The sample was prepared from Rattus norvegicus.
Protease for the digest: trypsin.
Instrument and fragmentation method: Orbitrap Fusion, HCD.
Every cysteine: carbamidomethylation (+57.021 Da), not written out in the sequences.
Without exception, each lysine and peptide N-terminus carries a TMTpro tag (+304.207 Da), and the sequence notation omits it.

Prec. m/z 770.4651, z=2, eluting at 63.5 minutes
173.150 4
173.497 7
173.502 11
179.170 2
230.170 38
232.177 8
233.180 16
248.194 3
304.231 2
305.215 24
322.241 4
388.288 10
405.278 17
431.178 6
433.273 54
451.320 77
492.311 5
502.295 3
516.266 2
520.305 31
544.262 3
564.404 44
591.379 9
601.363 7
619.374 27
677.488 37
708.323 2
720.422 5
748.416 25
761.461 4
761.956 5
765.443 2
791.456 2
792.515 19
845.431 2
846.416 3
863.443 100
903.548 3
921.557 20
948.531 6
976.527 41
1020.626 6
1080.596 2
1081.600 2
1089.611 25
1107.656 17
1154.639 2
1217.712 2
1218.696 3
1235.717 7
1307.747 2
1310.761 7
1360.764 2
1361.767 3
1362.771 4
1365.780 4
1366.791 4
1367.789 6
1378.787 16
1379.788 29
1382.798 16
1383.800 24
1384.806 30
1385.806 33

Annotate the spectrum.
y1 +K = 451.32 | y2 +L = 564.40 | y3 +I = 677.49 | y4 +D = 792.52 | y5 +E = 921.56 | y6 +V = 1020.63 | y7 +S = 1107.66 | b1 +Q = 433.27 | b2 +S = 520.31 | b3 +V = 619.37 | b4 +E = 748.42 | b5 +D = 863.44 | b6 +I = 976.53 | b7 +L = 1089.61 | y5-H2O = 903.55 | b2-H2O = 502.30 | b3-H2O = 601.36 | b5-H2O = 845.43 | b5-NH3 = 846.42 | a1 = 405.28 | a2 = 492.31 | a3 = 591.38 | a4 = 720.42 | a6 = 948.53 | parent-H2O++ = 761.46 | parent-NH3++ = 761.96 | internal SVED = 431.18 | intact tag = 305.22

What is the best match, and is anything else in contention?
QSVEDILK
Posterior probability: 99%

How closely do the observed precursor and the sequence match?
The calculated value is m/z 770.4655, and the resulting error is -0.6 ppm.